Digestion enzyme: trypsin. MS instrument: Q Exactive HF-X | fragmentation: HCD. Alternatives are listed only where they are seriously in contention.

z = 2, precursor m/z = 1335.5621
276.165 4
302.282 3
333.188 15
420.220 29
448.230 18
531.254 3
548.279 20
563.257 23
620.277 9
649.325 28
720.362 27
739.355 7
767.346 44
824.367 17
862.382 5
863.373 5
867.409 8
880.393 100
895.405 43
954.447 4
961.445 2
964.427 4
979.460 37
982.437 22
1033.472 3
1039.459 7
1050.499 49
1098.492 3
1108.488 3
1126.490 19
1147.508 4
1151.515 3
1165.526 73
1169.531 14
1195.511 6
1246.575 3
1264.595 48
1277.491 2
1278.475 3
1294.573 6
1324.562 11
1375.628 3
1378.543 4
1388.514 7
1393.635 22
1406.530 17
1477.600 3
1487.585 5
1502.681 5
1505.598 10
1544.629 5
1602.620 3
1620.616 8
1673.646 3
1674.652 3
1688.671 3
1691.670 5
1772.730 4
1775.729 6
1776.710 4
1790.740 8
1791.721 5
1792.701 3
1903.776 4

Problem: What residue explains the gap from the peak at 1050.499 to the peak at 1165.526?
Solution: Gap: 115.027 | Match: aspartate (D) | Residue mass: 115.027

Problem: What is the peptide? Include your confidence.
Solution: AGYRDGFGASGSC(+47.98)EVDAVC(+57.02)ATQSGTR, good

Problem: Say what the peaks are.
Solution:
276.165	y2
333.188	y3
420.220	y4
448.230	b4
531.254	y5-NH3
548.279	y5
563.257	b5
620.277	b6
649.325	y6
720.362	y7
739.355	a7
767.346	b7
824.367	b8
862.382	y8-H2O
863.373	y8-NH3
867.409	a9
880.393	y8
895.405	b9
954.447	a10
961.445	y9-H2O
964.427	b10-H2O
979.460	y9
982.437	b10
1033.472	y10-NH3
1039.459	b11
1050.499	y10
1098.492	a12
1108.488	b12-H2O
1126.490	b12
1147.508	y11-H2O
1165.526	y11
1246.575	y12-H2O
1264.595	y12
1277.491	b13
1375.628	y13-H2O
1388.514	b14-H2O
1393.635	y13
1406.530	b14
1477.600	a15
1487.585	b15-H2O
1505.598	b15
1544.629	y14
1602.620	b16-H2O
1620.616	b16
1673.646	b17-H2O
1674.652	b17-H2O iso1
1688.671	y16
1691.670	b17
1772.730	b18-H2O
1775.729	y17
1790.740	b18
1903.776	y19

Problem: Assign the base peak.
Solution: It is y8 at m/z 880.393: the last 8 residues (CATQSGTR), charge 1+.

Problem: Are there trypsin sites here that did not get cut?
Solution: 1 missed, following R4.